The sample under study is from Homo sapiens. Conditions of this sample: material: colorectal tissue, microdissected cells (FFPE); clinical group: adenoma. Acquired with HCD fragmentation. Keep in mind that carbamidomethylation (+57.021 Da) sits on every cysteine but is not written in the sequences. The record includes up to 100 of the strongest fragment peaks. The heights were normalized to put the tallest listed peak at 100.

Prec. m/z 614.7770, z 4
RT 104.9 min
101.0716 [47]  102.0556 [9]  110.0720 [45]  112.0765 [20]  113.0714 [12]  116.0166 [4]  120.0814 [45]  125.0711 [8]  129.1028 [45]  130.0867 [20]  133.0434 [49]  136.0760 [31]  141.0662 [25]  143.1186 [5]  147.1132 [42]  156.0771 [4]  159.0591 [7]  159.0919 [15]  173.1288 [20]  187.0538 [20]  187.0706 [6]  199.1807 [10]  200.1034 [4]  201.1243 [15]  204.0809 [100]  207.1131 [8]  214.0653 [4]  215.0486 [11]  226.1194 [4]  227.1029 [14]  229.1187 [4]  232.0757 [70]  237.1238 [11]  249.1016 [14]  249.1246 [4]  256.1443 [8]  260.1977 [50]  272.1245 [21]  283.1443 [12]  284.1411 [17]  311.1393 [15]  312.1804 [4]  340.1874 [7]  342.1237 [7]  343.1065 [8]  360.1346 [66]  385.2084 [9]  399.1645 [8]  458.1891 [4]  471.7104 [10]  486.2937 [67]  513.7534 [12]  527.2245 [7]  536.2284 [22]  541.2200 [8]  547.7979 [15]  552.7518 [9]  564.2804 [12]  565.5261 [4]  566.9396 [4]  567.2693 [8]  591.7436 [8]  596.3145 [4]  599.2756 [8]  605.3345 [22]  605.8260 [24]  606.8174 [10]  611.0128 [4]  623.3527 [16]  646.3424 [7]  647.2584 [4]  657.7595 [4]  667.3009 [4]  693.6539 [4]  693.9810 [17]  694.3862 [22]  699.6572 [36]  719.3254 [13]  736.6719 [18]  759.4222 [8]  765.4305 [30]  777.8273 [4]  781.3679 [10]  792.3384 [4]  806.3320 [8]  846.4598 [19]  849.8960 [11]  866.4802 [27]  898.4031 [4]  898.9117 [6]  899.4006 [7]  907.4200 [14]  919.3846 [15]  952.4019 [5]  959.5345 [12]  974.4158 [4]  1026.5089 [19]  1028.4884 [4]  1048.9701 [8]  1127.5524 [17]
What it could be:
  CAQPWN[+0.9840]HGETFTCTAAHPELK (confident, 99%)
Modified residues: deamidation on N6
Elemental formula: C106H154N30O34S2
Precursor error: +4.2 ppm
Intensity explained: 67%
Backbone bonds with an ion: 17 of 20
Observed mass: 2455.079 Da
Order not fixed by the main ion series: C1-A2, G8-E9, P18-E19
Peak assignments: {"y1": 147.1132, "y2": 260.1977, "y4": 486.2937, "y5": 623.3527, "y5++": 312.1804, "y6": 694.3862, "y7": 765.4305, "y8": 866.4802, "y9": 1026.5089, "y9++": 513.7534, "y10": 1127.5524, "y10++": 564.2804, "y14++": 781.3679, "y15++": 849.8960, "y15+++": 566.9396, "y16++": 907.4200, "y17+++": 667.3009, "y18++": 1048.9701, "y18+++": 699.6572, "b2": 232.0757, "b3": 360.1346, "b9++": 541.2200, "b10++": 591.7436, "y1-H2O": 129.1028, "y1-NH3": 130.0867, "y5-H2O": 605.3345, "y16-H2O++": 898.4031, "y16-NH3++": 898.9117, "b2-H2O": 214.0653, "b3-H2O": 342.1237, "b3-NH3": 343.1065, "a1": 133.0434, "a2": 204.0809, "internal GE": 187.0706, "internal AQ": 200.1034, "internal QP": 226.1194, "internal PE": 227.1029, "internal TF": 249.1246, "internal PW-CO": 256.1443, "internal PW": 284.1411, "internal PEL": 340.1874, "internal PWN[+0.9840]": 399.1645, "internal QPWN[+0.9840]": 527.2245, "internal PWN[+0.9840]H": 536.2284, "immonium Q": 101.0716, "immonium E": 102.0556, "immonium H": 110.0720, "immonium F": 120.0814, "immonium W": 159.0919}